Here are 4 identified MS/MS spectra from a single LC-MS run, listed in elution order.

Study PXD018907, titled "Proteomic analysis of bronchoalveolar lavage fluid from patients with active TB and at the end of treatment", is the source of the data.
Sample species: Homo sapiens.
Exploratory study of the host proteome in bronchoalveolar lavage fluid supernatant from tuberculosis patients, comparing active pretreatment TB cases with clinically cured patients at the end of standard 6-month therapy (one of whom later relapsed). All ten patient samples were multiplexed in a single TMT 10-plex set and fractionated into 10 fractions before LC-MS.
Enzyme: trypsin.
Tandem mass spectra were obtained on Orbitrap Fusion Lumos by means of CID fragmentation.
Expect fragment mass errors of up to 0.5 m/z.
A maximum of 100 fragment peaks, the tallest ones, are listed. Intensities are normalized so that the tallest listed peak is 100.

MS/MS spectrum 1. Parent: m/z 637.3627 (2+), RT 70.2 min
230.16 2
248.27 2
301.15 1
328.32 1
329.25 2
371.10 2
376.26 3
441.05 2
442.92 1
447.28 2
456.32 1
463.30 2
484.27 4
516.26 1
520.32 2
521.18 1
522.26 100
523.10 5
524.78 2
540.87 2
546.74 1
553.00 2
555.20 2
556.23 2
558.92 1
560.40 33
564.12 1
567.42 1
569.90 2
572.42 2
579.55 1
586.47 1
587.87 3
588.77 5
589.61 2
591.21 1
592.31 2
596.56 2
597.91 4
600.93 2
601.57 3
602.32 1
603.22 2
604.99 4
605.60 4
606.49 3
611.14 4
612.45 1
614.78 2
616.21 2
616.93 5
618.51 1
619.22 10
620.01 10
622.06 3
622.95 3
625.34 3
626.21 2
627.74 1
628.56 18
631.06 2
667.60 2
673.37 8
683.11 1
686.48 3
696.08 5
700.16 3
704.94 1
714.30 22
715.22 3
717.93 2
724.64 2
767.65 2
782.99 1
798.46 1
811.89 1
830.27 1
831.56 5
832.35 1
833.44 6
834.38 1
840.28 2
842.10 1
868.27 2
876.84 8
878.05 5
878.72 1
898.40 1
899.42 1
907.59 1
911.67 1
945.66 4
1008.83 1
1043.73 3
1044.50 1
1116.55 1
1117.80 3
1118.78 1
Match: VMPIC(cam)LPSK(tmt)
Conf.: confident, 99%
Monoisotopic mass: 1272.7137 Da
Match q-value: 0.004
Precursor neutral mass: 1272.711 Da
Peak labels: 522.26 (y7 2+) | 560.40 (y3) | 714.30 (b6) | 628.56 (prec-H2O 2+) | 673.37 (y4) | 833.44 (y5) | 587.87 (y8 2+) | 715.22 (b6 13C) | 376.26 (y1) | 834.38 (y5 13C)

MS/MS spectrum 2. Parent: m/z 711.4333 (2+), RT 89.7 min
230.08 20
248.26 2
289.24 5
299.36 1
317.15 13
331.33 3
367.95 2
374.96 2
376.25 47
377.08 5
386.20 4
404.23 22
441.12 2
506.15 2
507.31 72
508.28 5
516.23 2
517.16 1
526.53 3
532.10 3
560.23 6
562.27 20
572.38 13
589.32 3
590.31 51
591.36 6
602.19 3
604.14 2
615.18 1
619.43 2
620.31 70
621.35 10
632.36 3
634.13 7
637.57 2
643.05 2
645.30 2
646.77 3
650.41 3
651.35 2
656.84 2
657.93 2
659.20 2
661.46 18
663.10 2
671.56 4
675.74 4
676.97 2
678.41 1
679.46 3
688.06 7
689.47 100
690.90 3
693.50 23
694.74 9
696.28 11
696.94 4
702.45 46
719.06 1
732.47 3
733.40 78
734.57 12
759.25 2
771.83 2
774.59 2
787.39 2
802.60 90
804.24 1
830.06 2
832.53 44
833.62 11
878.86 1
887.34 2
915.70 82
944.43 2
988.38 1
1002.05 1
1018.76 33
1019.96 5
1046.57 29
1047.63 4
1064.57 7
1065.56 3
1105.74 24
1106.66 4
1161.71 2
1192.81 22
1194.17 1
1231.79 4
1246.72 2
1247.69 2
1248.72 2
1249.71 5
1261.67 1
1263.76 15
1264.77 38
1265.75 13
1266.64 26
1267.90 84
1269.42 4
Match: (tmt)-SSWVLLMK(tmt)
Conf.: confident, 99%
Monoisotopic mass: 1420.8518 Da
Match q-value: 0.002
Precursor neutral mass: 1420.852 Da
Termini: one end was not made by the enzyme
Peak labels: 689.47 (b4) | 802.60 (b5) | 915.70 (b6) | 733.40 (y4) | 507.31 (y2) | 620.31 (y3) | 590.31 (b3) | 376.25 (y1 or a2) | 702.45 (prec-H2O 2+) | 832.53 (y5) | 1018.76 (y6) | 1046.57 (b7) | 1105.74 (y7) | 404.23 (b2) | 562.27 (a3) | 661.46 (a4) | 317.15 (b1) | 572.38 (b3-H2O) | 734.57 (y4 13C) | 833.62 (y5 13C) | 621.35 (y3 13C) | 591.36 (b3 13C) | 289.24 (a1) | 508.28 (y2 13C) | 386.20 (b2-H2O) | 1106.66 (y7 13C) | 1047.63 (b7 13C)

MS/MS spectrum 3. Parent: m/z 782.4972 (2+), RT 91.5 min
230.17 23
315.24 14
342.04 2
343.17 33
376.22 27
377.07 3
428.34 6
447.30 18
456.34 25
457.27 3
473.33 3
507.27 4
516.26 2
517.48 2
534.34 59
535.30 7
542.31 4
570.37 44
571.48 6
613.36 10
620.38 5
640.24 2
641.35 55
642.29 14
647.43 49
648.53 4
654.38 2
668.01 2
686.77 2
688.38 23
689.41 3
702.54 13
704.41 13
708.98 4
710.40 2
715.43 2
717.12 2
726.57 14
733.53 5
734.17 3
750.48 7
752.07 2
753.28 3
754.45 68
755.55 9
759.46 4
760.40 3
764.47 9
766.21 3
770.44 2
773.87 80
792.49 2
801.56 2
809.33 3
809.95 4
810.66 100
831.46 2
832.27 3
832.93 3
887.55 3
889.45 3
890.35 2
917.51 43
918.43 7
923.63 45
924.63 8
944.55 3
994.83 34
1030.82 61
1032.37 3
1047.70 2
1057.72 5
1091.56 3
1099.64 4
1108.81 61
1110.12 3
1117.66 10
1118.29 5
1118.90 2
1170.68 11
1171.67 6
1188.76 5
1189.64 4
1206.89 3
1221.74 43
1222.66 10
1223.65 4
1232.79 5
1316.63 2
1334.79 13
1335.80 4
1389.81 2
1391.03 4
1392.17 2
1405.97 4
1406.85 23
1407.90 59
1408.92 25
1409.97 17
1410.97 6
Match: (tmt)-LLNAIYLSAK(tmt)
Conf.: confident, 99%
Monoisotopic mass: 1562.9802 Da
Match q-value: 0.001
Precursor neutral mass: 1562.980 Da
Termini: one end was not made by the enzyme
Peak labels: 810.66 (y5) | 773.87 (prec-H2O 2+) | 754.45 (b5) | 1108.81 (y8) | 1030.82 (b7) | 534.34 (y3) | 641.35 (b4) | 647.43 (y4) | 923.63 (y6) | 570.37 (b3) | 917.51 (b6) | 1221.74 (y9) | 994.83 (y7) | 343.17 (b1) | 376.22 (y1) | 456.34 (b2) | 447.30 (y2) | 642.29 (b4 13C) | 315.24 (a1) | 726.57 (a5) | 1170.68 (b9-H2O) | 1117.66 (b8) | 613.36 (a4) | 1222.66 (y9 13C) | 755.55 (b5 13C) | 924.63 (y6 13C) | 535.30 (y3 13C) | 918.43 (b6 13C) | 571.48 (b3 13C) | 428.34 (a2) | 1188.76 (b9) | 542.31 (a3) | 1099.64 (b8-H2O) | 648.53 (y4 13C) | 1189.64 (b9 13C) | 377.07 (y1 13C) | 1091.56 (y8-NH3) | 457.27 (b2 13C) | 792.49 (y5-H2O) | 516.26 (y3-H2O)

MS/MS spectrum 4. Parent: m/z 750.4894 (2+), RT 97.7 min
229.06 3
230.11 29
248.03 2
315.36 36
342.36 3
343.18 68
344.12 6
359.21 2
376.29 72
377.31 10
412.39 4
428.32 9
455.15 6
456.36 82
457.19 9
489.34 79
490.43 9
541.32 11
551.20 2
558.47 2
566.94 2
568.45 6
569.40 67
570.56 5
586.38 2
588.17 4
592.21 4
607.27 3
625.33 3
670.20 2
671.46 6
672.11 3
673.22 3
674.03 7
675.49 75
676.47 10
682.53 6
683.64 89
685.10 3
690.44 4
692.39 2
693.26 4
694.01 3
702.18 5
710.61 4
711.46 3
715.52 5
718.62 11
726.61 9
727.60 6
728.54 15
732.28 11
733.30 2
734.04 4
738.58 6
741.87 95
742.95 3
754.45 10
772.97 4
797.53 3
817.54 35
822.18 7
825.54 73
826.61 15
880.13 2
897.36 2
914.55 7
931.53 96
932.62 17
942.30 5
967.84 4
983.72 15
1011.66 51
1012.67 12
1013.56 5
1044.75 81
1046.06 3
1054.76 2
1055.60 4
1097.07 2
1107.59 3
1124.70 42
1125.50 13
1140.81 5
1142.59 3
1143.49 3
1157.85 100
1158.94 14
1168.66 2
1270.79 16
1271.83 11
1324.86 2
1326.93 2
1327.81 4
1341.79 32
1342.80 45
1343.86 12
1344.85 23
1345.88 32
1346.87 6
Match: (tmt)-ILLNAAWLK(tmt)
Conf.: confident, 99%
Monoisotopic mass: 1498.9641 Da
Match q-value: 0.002
Precursor neutral mass: 1498.964 Da
Termini: one end was not made by the enzyme
Peak labels: 1157.85 (y8) | 931.53 (y6) | 741.87 (prec-H2O 2+) | 456.36 (b2) | 1044.75 (y7) | 489.34 (y2) | 675.49 (y3) | 825.54 (b6) | 376.29 (y1) | 343.18 (b1) | 569.40 (b3) | 1011.66 (b7) | 1124.70 (b8) | 315.36 (a1) | 817.54 (y5) | 932.62 (y6 13C) | 826.61 (b6 13C) | 1158.94 (y8 13C) | 1125.50 (b8 13C) | 1012.67 (b7 13C) | 541.32 (a3) | 676.47 (y3 13C) | 754.45 (b5) | 377.31 (y1 13C) | 428.32 (a2) | 457.19 (b2 13C) | 490.43 (y2 13C) | 914.55 (y6-NH3) | 1140.81 (y8-NH3) | 570.56 (b3 13C) | 797.53 (a6) | 359.21 (y1-NH3)